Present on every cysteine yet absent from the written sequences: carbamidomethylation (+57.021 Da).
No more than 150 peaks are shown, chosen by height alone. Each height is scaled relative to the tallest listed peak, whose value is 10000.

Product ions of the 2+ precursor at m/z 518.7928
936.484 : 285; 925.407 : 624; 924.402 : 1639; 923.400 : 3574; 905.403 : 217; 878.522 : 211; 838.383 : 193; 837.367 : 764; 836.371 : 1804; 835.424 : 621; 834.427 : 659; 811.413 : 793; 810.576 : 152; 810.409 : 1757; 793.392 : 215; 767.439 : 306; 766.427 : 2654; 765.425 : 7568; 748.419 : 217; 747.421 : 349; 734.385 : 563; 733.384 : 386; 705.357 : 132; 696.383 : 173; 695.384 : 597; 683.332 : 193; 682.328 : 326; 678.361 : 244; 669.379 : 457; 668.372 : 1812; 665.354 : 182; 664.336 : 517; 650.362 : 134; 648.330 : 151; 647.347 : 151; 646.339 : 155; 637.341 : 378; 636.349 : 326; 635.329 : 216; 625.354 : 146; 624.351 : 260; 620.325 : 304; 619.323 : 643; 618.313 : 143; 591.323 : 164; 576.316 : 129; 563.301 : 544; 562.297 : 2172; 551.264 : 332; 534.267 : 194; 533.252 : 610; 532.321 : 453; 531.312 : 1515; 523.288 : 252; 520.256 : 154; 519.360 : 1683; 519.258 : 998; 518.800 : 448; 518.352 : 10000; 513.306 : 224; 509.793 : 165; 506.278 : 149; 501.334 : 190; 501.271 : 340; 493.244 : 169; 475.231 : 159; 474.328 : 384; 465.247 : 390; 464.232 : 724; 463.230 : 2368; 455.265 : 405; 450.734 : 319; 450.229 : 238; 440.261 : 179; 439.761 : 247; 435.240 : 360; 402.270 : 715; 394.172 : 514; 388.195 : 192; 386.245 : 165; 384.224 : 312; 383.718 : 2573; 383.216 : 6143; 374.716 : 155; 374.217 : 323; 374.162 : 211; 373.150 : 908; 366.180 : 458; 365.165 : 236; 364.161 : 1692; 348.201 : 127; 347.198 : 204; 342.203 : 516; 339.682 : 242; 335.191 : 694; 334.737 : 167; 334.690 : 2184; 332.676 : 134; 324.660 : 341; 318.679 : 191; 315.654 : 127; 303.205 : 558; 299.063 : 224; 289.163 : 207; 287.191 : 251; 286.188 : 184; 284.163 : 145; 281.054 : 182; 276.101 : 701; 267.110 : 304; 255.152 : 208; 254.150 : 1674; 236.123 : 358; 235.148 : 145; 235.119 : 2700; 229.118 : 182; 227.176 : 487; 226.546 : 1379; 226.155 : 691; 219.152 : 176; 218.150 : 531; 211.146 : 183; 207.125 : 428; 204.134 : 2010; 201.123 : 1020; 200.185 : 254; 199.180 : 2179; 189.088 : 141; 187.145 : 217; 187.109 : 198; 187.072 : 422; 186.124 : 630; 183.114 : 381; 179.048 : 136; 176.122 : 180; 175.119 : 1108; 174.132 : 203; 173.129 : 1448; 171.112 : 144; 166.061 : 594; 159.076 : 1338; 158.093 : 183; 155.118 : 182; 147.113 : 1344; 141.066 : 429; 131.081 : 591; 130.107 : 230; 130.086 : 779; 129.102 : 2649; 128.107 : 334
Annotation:
  147.113 y1 +K
  204.134 y2 +G
  303.205 y3 +V
  402.270 y4 +V
  531.312 y5 +E
  668.372 y6 +H
  334.690 y6^2
  765.425 y7 +P
  383.216 y7^2
  439.761 y8^2 +I
  159.076 b2 +GT
  734.385 b7
  129.102 y1-H2O
  130.086 y1-NH3
  186.124 y2-H2O
  187.109 y2-NH3
  513.306 y5-H2O
  650.362 y6-H2O
  747.421 y7-H2O
  141.066 b2-H2O
  254.150 b3-H2O
  131.081 a2
  509.793 precursor-H2O^2
  348.201 internal IPH
  364.161 internal PHE
  366.180 internal HEV
  463.230 internal PHEV
  465.247 internal HEVV
  562.297 internal PHEVV
  619.323 internal PHEVVG
  130.107 y1-H2O M+1
  255.152 b3-H2O M+1
  335.191 y6^2 M+1
  365.165 internal PHE M+1
  383.718 y7^2 M+1
  440.261 y8^2 M+1
  464.232 internal PHEV M+1
  532.321 y5 M+1
  563.301 internal PHEVV M+1
  620.325 internal PHEVVG M+1
  669.379 y6 M+1
  748.419 y7-H2O M+1
  766.427 y7 M+1
Hits:
1. GTIPHEVVGK - 0.99
Elemental formula: C46H77N13O14
Monoisotopic mass: 1035.5713 Da
Precursor mass error: -0.2 ppm
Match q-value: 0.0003
Protein match: Small ribosomal subunit protein uS5 (rpsE, H9UD80)
Location: 83-92
Organism: Fervidobacterium pennivorans
Residues the ladder does not order: G1-T2
Further peaks fit a co-eluting peptide: LIDATYGRK/2 at m/z 518.79, with b2 227.176, b3 342.203, y5 624.351, y6 695.384, y7 810.409

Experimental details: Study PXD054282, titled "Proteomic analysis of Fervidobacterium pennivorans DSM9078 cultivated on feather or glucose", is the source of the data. The biological source of the sample is Fervidobacterium pennivorans DSM 9078. Sample conditions: strain: DSM 9078; genome: CP003260. Peptides were produced with trypsin as the protease. Instrument = Orbitrap Exploris 480.